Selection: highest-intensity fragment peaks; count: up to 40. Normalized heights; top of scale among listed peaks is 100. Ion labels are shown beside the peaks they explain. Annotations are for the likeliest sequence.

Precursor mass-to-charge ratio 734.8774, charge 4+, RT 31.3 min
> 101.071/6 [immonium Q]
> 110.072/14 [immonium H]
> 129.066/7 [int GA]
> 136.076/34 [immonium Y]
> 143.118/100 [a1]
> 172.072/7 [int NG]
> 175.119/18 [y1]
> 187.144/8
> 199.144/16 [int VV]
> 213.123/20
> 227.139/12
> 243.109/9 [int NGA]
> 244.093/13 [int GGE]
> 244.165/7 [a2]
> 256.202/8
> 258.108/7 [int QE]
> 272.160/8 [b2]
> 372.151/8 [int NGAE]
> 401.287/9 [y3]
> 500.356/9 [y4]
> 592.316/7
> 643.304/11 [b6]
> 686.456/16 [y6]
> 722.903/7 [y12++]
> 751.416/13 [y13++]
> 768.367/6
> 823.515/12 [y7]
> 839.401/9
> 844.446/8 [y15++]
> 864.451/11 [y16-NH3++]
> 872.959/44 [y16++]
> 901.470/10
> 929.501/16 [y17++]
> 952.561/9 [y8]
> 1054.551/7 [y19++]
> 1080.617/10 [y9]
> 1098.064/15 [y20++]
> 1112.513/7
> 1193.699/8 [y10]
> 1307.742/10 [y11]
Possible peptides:
#1 [Carbamidomethyl]-LTNGAEVSSYIGGEGHNLQEHSVVLIR (moderate, 70%)

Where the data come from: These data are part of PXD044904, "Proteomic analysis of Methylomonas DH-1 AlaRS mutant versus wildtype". This one is from Methylomonas sp. Peptides were produced with trypsin as the protease. Instrument: Q Exactive Plus; fragmentation: HCD.